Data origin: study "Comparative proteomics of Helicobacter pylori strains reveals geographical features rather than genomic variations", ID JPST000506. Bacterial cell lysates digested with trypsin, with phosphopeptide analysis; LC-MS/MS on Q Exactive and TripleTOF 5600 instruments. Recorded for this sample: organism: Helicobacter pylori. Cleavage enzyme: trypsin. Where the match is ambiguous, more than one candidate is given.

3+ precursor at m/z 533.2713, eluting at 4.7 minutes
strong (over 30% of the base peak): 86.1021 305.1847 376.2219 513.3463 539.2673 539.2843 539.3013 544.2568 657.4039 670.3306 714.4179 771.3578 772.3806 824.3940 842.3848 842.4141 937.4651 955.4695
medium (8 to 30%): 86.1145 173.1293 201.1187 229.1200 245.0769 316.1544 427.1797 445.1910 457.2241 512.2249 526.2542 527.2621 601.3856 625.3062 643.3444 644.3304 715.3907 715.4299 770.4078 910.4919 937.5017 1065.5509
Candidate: VSLDEVIATMYATGK 99%
Formula: C70H116N16O24S
Mass error: -9.3 ppm
Bond coverage: 8 of 14
Species: Helicobacter pylori
Neutral mass: 1596.792 Da
Fragment ions:
y3: 305.1847
y4: 376.2219
y5: 539.2843
y6: 670.3306
y7: 771.3578
y8: 842.4141
b5: 544.2568
b6: 643.3444
y8-H2O: 824.3940
y9-H2O: 937.4651
b5-H2O: 526.2542
b9-H2O: 910.4919
int(LD): 229.1200
int(DE): 245.0769
int(SLD): 316.1544